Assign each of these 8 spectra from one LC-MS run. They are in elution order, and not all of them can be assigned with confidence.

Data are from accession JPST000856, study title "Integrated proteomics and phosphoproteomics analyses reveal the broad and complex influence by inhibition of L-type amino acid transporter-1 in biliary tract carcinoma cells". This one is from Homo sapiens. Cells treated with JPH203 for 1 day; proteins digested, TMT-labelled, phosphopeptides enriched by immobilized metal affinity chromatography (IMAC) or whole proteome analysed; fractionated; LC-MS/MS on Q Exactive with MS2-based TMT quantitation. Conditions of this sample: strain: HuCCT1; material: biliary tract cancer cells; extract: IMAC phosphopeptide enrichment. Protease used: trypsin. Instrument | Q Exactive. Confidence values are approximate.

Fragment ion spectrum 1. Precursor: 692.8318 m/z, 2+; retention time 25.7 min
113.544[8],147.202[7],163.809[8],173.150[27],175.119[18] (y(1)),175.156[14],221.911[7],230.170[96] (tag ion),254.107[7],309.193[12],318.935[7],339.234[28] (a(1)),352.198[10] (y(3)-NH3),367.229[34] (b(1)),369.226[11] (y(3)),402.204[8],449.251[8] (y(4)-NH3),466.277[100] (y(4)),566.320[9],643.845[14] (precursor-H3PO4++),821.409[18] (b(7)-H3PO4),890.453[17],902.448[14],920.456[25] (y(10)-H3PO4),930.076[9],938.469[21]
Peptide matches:
* [+229.1629]-HPSGGSS[+79.9663]PPPR	medium
* [+229.1629]-HPS[+79.9663]GGSSPPPR	very low
The fragments leave the site open.
From protein: Pleckstrin homology domain-containing family A member 7 (PLEKHA7, Q6IQ23)

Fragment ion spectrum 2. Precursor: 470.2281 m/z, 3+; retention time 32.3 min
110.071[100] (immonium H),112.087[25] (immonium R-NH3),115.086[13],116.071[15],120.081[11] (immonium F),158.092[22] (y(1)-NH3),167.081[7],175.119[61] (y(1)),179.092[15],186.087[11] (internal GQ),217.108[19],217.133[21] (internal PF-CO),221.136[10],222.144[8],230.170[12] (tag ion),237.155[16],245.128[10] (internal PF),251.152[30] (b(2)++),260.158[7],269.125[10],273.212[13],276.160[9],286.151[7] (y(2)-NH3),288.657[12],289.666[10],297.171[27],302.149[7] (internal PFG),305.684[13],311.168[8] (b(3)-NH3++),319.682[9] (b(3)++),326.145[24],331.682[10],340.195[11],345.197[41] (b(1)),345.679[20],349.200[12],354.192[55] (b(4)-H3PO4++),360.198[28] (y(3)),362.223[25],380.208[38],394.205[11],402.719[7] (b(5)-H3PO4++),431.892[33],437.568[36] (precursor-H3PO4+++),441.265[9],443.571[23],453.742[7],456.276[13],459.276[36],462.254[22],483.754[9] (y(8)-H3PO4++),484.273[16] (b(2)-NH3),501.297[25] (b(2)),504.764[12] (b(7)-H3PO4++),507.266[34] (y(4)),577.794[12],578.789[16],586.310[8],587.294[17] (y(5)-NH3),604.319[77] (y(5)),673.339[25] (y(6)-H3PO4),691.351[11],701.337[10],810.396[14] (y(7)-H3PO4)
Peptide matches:
* [+229.1629]-DRHS[+79.9663]PFGQR	high
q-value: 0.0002
From protein: Zinc finger protein 608 (ZNF608, Q9ULD9)

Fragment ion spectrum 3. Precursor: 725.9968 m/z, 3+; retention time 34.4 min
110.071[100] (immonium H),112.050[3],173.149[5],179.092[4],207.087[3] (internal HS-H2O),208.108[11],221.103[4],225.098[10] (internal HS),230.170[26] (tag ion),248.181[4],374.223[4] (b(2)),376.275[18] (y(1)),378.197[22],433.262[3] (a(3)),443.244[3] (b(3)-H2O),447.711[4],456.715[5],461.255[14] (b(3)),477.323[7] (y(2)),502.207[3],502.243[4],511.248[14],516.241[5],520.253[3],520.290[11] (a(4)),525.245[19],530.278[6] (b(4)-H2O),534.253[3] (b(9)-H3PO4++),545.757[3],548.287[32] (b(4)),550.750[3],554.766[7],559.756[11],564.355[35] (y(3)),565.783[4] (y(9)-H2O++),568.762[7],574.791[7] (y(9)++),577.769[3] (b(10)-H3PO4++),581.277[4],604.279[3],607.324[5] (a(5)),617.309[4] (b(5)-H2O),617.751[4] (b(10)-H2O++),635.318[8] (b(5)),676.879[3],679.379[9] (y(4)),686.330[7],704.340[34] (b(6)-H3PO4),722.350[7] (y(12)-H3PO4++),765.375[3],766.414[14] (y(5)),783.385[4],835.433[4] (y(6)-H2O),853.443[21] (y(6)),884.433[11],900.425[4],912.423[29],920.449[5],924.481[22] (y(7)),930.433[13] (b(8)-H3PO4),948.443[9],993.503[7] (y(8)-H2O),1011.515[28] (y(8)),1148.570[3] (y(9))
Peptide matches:
* [+229.1629]-GSSSSS[+79.9663]PEHSASSDSTK[+229.1629]	fairly high
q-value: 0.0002
From protein: Ubiquitin carboxyl-terminal hydrolase 36 (USP36, Q9P275)

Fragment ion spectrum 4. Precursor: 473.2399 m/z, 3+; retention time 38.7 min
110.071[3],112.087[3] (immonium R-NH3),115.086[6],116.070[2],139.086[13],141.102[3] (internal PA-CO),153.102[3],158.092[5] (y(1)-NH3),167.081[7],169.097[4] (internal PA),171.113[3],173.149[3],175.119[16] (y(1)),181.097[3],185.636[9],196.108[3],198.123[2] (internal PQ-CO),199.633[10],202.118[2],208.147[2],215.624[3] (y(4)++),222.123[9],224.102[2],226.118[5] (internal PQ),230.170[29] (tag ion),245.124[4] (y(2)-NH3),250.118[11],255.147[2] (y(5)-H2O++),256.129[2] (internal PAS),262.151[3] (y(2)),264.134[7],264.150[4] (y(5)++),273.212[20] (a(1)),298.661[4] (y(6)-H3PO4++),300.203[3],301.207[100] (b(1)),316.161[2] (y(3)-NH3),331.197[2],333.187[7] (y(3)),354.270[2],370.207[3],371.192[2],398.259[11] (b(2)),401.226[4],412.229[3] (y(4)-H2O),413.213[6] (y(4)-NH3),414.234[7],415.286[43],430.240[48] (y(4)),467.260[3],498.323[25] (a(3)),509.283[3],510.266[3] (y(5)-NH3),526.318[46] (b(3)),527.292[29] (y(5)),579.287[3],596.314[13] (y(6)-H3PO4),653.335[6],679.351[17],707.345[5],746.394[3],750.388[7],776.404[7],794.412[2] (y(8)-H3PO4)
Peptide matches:
* [+229.1629]-APQPTS[+79.9663]PPASR	high
From protein: Probable E3 ubiquitin-protein ligase DTX2 (DTX2, Q86UW9)

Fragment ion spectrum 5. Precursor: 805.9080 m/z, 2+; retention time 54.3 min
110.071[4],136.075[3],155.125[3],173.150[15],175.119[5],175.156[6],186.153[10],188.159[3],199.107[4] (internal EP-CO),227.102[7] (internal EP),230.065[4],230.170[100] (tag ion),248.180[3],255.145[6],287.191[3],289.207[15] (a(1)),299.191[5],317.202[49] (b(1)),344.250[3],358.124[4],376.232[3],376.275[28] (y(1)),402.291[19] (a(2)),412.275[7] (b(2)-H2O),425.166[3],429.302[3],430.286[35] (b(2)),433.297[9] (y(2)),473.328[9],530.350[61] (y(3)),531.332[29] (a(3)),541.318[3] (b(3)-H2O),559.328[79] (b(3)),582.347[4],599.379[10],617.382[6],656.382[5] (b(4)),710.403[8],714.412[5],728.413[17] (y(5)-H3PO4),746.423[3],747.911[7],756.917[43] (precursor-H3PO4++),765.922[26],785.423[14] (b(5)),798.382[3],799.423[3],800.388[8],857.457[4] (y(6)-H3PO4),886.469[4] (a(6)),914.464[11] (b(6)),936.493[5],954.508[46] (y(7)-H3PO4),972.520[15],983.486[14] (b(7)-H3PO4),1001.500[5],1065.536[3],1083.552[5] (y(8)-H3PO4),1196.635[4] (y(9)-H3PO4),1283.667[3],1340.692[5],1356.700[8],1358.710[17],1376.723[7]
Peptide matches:
* [+229.1629]-SLEPEES[+79.9663]PGK[+229.1629]	high
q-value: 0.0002
From protein: PHD finger protein 20 (PHF20, Q9BVI0)

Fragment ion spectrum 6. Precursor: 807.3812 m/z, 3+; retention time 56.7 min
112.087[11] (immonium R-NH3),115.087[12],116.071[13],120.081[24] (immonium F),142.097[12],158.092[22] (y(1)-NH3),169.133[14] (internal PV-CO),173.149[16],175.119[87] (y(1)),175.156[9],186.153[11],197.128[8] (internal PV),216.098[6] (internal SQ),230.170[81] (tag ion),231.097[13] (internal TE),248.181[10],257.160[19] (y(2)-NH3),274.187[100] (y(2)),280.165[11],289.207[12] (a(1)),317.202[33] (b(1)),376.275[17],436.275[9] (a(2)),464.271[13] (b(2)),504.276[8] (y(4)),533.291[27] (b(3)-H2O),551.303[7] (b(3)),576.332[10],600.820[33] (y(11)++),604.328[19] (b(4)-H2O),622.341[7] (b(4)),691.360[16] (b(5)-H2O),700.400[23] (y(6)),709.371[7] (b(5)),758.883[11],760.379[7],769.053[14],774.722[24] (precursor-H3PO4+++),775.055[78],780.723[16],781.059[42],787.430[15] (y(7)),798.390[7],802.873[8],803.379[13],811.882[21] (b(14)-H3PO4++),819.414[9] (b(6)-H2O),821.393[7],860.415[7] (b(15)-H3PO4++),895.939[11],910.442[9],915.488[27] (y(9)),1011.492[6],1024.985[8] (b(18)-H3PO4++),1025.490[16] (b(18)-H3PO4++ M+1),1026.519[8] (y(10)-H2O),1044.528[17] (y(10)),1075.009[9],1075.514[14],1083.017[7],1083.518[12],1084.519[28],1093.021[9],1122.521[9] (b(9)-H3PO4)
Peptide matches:
* [+229.1629]-SFSASQS[+79.9663]TDREGASPVTEVR	low
* [+229.1629]-SFSASQST[+79.9663]DREGASPVTEVR	very low
* [+229.1629]-SFSAS[+79.9663]QSTDREGASPVTEVR	very low
The fragments leave the site open.
From protein: Zinc finger and BTB domain-containing protein 21 (ZBTB21, Q9ULJ3)

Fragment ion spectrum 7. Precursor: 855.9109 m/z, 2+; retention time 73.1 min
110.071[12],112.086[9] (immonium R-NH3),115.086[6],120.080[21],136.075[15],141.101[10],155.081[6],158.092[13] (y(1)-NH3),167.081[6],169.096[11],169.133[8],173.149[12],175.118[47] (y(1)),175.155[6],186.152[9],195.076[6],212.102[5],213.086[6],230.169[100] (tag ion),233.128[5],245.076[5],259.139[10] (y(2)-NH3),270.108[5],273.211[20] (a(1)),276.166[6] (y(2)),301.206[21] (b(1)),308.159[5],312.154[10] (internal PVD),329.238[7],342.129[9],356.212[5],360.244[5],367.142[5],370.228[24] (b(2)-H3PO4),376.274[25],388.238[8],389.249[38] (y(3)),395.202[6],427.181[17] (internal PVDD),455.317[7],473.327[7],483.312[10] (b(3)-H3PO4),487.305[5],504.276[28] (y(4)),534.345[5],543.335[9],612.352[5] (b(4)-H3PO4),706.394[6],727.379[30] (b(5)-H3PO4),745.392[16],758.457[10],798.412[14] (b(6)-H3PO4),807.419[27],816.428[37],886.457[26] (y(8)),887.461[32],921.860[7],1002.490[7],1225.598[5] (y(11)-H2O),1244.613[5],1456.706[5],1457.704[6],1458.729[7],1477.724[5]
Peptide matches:
* [+229.1629]-AS[+79.9663]LEDAPVDDLTR	high
From protein: Zinc finger CCCH-type antiviral protein 1 (ZC3HAV1, Q7Z2W4)

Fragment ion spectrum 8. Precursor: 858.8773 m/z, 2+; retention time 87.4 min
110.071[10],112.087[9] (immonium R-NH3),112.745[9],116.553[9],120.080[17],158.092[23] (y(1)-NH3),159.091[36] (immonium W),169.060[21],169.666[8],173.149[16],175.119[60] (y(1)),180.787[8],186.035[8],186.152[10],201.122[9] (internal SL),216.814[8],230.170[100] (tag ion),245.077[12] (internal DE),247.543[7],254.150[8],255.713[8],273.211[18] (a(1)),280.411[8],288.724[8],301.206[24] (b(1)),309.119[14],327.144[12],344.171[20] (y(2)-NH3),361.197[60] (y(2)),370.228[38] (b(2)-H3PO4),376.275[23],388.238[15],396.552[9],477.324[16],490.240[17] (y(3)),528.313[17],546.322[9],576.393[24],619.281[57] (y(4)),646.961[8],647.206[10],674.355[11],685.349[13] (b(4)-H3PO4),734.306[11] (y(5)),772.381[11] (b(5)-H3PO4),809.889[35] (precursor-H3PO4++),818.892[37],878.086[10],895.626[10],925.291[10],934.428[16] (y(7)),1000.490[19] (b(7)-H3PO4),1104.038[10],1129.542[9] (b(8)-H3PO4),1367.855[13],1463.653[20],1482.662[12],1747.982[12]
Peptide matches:
* [+229.1629]-AS[+79.9663]WESLDEEWR	high
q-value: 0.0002
From protein: Cdc42 effector protein 1 (CDC42EP1, Q00587)